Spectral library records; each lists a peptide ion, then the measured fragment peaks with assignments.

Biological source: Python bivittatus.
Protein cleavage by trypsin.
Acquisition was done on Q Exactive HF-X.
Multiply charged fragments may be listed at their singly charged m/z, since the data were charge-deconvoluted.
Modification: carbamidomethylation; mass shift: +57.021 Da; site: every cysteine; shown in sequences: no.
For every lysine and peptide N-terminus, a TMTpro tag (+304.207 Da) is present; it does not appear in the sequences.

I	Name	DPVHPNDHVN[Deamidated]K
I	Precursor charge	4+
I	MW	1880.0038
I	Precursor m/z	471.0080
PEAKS
110.072; 100 (imm. H)
169.134; 5
175.119; 3
190.097; 2
209.140; 2 (int. VH-CO)
209.453; 2
212.103; 3 (int. PN)
225.098; 3 (int. DH-CO)
230.170; 5
233.180; 2
234.135; 2
235.119; 3 (int. HP)
237.135; 3 (int. VH)
253.093; 3 (int. DH)
265.128; 3
305.214; 7 (whole tag)
323.225; 4
327.130; 13 (int. PND)
331.151; 2
334.187; 5 (int. PVH)
348.257; 2
349.126; 2
352.162; 2 (int. DHV)
367.136; 2 (int. NDH)
375.141; 2
388.288; 3
395.131; 2
419.167; 2
420.241; 61 (b(1)+)
436.194; 9
446.178; 3
451.320; 31 (y(1)+)
464.189; 15 (int. HPND)
517.294; 15 (b(2)+)
535.262; 4
549.320; 2 (y(2)-NH3+)
563.257; 6 (int. PNDHV)
566.347; 56 (y(2)+)
573.253; 4
575.011; 2
588.368; 16 (a(3)+)
601.248; 5
616.363; 42 (b(3)+)
660.310; 4 (int. PVHPND)
665.415; 11 (y(3)+)
678.284; 5 (int. PNDHVN[Deamidated])
725.427; 5 (a(4)+)
753.422; 18 (b(4)+)
769.374; 4
797.370; 4
802.474; 6 (y(4)+)
815.341; 2
917.501; 3 (y(5)+)
964.517; 3 (b(6)+)
968.461; 3
973.477; 3
1031.541; 4 (y(6)+)
1079.544; 27 (b(7)+)
1110.585; 3 (y(7)-H2O+)
1128.597; 22 (y(7)+)
1188.608; 19 (a(8)+)
1216.602; 10 (b(8)+)
1247.646; 4 (y(8)-H2O+)
1265.657; 4 (y(8)+)
Match probability: 0.99

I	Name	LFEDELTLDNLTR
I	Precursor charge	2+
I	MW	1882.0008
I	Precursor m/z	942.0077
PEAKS
110.072; 4
120.081; 3 (imm. F)
136.076; 7
155.082; 3
158.092; 2 (y(1)-NH3+)
159.092; 4
175.119; 10 (y(1)+)
183.149; 4
230.170; 6
233.180; 3
259.140; 2 (y(2)-NH3+)
288.203; 2
305.214; 8 (whole tag)
323.225; 3
390.304; 7 (a(1)+)
404.283; 3
418.299; 15 (b(1)+)
451.320; 5
486.267; 2 (y(4)-NH3+)
503.294; 35 (y(4)+)
518.325; 3
565.368; 4 (b(2)+)
618.321; 3 (y(5)+)
655.328; 4
681.389; 6
694.410; 3 (b(3)+)
731.404; 2 (y(6)+)
809.437; 8 (b(4)+)
833.456; 2
844.452; 3
927.490; 2
938.479; 4 (b(5)+)
939.483; 4 (b(5)+ isotope)
946.545; 3
984.511; 4
1002.521; 8
1038.510; 2
1051.565; 5 (b(6)+)
1056.567; 2 (y(9)-H2O+)
1074.579; 18 (y(9)+)
1134.600; 4 (b(7)-H2O+)
1153.614; 4
1172.613; 2
1189.607; 7 (y(10)+)
1212.658; 2
1318.653; 5 (y(11)+)
1320.688; 3
1381.725; 6
1390.720; 3
1466.721; 14
1579.797; 3
1651.837; 2
1654.847; 3
1705.852; 6
1708.858; 2
1710.873; 8
1712.862; 3
1722.874; 34
1727.890; 58
1751.864; 5
1839.986; 2
1865.995; 6
1884.011; 100
2083.010; 4
Match probability: 0.99